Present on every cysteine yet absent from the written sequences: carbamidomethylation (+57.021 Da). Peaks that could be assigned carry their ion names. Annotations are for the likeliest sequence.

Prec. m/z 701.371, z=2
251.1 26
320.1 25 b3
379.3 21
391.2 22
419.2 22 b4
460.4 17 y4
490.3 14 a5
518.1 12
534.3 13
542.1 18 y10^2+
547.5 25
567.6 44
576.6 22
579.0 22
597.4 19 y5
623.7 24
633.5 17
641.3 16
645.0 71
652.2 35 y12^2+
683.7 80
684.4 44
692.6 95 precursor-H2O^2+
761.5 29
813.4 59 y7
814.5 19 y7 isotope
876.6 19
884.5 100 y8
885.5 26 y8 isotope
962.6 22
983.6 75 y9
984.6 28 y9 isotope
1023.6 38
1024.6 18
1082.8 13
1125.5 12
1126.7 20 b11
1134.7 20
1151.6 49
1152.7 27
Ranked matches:
1. VGYVVASEHAIEK (firm, 99%)
Matched intensity: 45%
Protein match: Histidinol-phosphate aminotransferase (hisC, A6QF32)
Protein positions: 230-242
Measured neutral mass: 1400.727 Da
Residues the ladder does not order: G2-Y3, S7-E8, A10-I11, E12-K13

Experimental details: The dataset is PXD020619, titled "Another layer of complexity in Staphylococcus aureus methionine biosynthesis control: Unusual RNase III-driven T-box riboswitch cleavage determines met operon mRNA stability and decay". The sample is from Staphylococcus aureus subsp. aureus str. Newman. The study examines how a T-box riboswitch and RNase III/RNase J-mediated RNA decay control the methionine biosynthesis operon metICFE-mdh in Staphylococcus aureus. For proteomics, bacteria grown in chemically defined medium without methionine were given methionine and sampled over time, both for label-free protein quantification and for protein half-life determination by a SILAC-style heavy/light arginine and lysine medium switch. The digestion used trypsin. Fragment tolerance: 0.5 m/z.